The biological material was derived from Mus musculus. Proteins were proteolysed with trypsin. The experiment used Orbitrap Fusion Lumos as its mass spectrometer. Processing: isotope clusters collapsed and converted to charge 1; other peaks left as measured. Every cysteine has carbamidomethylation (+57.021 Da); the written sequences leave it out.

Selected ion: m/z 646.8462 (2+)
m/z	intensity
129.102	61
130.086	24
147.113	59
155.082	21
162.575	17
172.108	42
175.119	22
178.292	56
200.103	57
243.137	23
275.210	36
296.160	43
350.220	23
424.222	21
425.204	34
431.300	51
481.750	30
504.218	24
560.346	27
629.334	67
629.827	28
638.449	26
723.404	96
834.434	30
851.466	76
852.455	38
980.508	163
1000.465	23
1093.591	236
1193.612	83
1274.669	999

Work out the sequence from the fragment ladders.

Taking the precursor at m/z 646.8462 with its charge of 2+, we get a neutral mass of 1291.678 Da.

The y-ion series, read from the C-terminus, with a start of 19.018 (water plus a proton):
y1 147.113: +128.095 = K
y2 275.210: +128.097 = K
y? 431.300: +156.090 = a gap that may be R, or G + V (this step gives no order)
y? 560.346: +129.046 = E
y? 723.404: +163.058 = Y
y? 851.466: +128.062 = Q
y? 980.508: +129.042 = E
y? 1093.591: +113.083 = L/I
How far from the last y ion to MH+? 199.09 = a gap that may be A + Q (this step gives no order)

Result: [199.09 Da]LEQYE[156.090 Da]KK, incomplete where a mass is shown. L stands for leucine or isoleucine, which have the same mass.

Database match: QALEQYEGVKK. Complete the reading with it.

199.09: QA, 199.096 by calculation
156.090: GV, 156.090 by calculation
Peptide mass: 1291.677 Da (calculated).

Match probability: 0.99
Fragment matches:
1093.591 y(9)
980.508 y(8)
723.404 y(6)
851.466 y(7)
129.102 y(1)-H2O
147.113 y(1)
200.103 b(2)
431.300 y(4)
296.160 b(3)-NH3
172.108 a(2)
275.210 y(2)
425.204 b(4)-NH3
481.750 y(8)-H2O++
834.434 y(7)-NH3
560.346 y(5)
130.086 y(1)-NH3
243.137 int LE
424.222 b(4)-H2O